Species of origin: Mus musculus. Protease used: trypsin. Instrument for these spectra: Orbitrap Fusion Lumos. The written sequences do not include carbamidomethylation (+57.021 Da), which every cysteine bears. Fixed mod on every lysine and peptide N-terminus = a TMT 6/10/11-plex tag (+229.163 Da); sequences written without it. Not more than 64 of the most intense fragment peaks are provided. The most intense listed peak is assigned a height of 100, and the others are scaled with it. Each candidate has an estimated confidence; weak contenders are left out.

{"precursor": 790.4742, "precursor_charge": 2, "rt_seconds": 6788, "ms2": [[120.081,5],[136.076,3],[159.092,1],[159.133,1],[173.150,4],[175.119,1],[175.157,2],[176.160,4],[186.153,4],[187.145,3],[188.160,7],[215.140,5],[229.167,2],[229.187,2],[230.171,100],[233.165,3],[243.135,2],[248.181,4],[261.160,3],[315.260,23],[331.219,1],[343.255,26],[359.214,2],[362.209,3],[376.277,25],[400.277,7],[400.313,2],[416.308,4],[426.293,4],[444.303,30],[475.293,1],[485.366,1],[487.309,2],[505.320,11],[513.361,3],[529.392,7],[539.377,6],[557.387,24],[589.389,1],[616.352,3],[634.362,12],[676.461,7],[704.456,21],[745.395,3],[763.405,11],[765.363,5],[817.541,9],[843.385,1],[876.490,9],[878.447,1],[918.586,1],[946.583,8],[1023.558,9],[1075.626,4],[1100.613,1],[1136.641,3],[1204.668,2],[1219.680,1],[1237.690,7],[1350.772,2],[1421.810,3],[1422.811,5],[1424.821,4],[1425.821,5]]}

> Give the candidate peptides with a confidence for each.
ITLFLEEEK (0.99)

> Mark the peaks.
{"120.081": "F immonium", "187.145": "internal TL-CO", "215.140": "internal TL", "230.171": "tag ion", "233.165": "internal LF-CO", "243.135": "internal LE", "261.160": "internal LF", "315.260": "a1", "343.255": "b1", "362.209": "internal TLF", "376.277": "y1", "416.308": "a2", "426.293": "b2-H2O", "444.303": "b2", "475.293": "internal TLFL", "487.309": "y2-H2O", "505.320": "y2", "529.392": "a3", "539.377": "b3-H2O", "557.387": "b3", "616.352": "y3-H2O", "634.362": "y3", "676.461": "a4", "704.456": "b4", "745.395": "y4-H2O", "763.405": "y4", "817.541": "b5", "876.490": "y5", "918.586": "a6", "946.583": "b6", "1023.558": "y6", "1075.626": "b7", "1136.641": "y7", "1204.668": "b8", "1219.680": "y8-H2O", "1237.690": "y8"}